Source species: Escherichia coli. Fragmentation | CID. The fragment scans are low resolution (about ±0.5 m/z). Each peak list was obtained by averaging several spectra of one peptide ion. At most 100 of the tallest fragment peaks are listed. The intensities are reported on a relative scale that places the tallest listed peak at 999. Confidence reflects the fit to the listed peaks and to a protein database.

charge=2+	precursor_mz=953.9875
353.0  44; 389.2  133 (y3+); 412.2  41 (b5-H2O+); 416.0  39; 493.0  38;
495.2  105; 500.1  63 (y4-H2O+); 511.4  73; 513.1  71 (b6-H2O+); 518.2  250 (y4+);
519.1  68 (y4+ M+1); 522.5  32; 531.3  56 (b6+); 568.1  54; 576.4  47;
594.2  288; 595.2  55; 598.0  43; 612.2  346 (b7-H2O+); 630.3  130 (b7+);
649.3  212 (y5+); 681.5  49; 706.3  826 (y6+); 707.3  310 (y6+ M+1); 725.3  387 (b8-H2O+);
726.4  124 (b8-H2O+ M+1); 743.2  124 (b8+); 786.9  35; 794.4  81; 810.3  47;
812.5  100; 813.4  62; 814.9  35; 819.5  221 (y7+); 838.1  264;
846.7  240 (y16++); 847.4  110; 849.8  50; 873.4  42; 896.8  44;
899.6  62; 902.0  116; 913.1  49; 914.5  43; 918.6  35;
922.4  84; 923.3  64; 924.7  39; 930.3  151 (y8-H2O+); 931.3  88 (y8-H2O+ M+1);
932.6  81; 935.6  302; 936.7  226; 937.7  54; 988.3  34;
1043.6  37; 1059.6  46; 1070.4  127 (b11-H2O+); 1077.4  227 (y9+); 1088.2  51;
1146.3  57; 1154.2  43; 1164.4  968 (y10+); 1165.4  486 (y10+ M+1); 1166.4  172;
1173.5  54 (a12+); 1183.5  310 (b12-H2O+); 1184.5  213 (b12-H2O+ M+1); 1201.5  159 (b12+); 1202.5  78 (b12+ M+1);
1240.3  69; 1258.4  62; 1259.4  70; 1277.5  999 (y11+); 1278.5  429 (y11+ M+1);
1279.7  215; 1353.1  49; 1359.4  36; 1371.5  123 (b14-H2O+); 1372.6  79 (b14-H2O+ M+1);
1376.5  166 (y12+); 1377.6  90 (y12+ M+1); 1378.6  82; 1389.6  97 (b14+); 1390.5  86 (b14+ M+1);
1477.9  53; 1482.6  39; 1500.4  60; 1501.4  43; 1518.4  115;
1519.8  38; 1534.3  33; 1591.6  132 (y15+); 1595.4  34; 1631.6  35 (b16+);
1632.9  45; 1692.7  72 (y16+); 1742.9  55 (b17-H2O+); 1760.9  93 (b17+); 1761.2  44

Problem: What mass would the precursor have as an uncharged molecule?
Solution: 1905.960 Da, found by subtracting 1.00728 from the m/z and multiplying the difference by 2.

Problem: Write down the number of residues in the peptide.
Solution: Residues: 18.

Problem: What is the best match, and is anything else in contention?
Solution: TLTGGTVISEEIGMELEK
Chance of being right: 0.99

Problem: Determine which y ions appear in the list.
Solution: y3, y4, y5, y6, y7, y9, y10, y11, y12, y15 and y16.

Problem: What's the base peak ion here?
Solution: For m/z 1277.5, the assignment is y11+: the last 11 residues (ISEEIGMELEK), charge 1+.

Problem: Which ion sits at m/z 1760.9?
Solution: You are looking at b17+ at m/z 1760.9, which corresponds to the first 17 residues (TLTGGTVISEEIGMELE), charge 1+.